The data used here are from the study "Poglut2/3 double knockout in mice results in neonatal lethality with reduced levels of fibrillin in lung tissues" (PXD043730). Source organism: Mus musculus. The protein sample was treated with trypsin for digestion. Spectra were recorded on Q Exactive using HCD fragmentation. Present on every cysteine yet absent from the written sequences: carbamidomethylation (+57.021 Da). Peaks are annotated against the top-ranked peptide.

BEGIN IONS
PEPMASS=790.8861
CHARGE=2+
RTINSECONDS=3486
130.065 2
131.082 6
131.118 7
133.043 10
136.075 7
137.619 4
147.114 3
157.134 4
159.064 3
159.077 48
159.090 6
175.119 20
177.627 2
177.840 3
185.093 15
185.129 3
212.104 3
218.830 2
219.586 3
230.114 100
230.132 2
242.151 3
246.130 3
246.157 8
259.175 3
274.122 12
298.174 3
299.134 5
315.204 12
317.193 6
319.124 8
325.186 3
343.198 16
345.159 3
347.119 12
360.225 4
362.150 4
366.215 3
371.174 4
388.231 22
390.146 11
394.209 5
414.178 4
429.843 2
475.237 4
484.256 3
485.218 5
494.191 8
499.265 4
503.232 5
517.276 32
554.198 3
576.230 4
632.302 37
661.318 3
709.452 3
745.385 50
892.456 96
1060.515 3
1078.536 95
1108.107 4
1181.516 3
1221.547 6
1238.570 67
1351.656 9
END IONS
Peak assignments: a2 at 131.082; imm(C(cam)) at 133.043; int. AL-CO at 157.134; b2 at 159.077; imm(W) at 159.090; y1 at 175.119; int. AL at 185.129; b3-H2O at 212.104; b3 at 230.114; int. GAL at 242.151; int. LC-CO at 246.130; y2 at 246.157; int. LC at 274.122; a4 at 315.204; y3 at 317.193; int. CW-CO at 319.124; b4-H2O at 325.186; b4 at 343.198; int. ALC at 345.159; int. CW at 347.119; y4 at 388.231; a5 at 475.237; b5-H2O at 485.218; int. CWF at 494.191; y5-H2O at 499.265; b5 at 503.232; y5 at 517.276; y6 at 632.302; y7 at 745.385; y8 at 892.456; y9 at 1078.536; y10-NH3 at 1221.547; y10 at 1238.570; y11 at 1351.656
Plausible peptides: {"TGALCWFLDEAAAR": 0.99}
Formula: C70H105N19O21S; Precursor mass error: +7.8 ppm; Bond coverage: 12 of 13; Measured neutral mass: 1579.758 Da; Residues whose order the peaks leave open: T1-G2